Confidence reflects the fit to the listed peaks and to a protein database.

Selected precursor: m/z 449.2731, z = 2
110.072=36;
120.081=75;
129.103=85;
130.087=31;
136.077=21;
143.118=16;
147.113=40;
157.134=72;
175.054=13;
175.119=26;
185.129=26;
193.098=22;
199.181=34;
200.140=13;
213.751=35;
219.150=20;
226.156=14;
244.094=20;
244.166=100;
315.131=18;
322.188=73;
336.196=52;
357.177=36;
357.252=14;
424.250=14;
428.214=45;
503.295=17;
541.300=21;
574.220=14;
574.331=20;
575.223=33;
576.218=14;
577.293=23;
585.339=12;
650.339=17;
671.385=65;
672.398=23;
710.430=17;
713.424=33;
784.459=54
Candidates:
#1 IADQIIPK, probability 0.99
Modified residues: none; Bond coverage: 6 of 7; Protein: DNA-directed RNA polymerase subunit beta (polr3b, F1QQA2); Protein's organism: Danio rerio; Observed mass: 896.532 Da
Fragment ions: 129.103 [y1-H2O], 130.087 [y1-NH3], 147.113 [y1], 157.134 [a2], 185.129 [b2], 226.156 [y2-H2O], 244.166 [y2], 315.131 [internal ADQ], 357.177 [internal DQI], 357.252 [y3], 428.214 [b4], 541.300 [b5], 713.424 [y6], 784.459 [y7]

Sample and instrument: Sample origin: Danio rerio. The sample: material: gastrointestinal tract. The digest was prepared with trypsin. Precursors were fragmented using HCD; instrument: Q Exactive HF.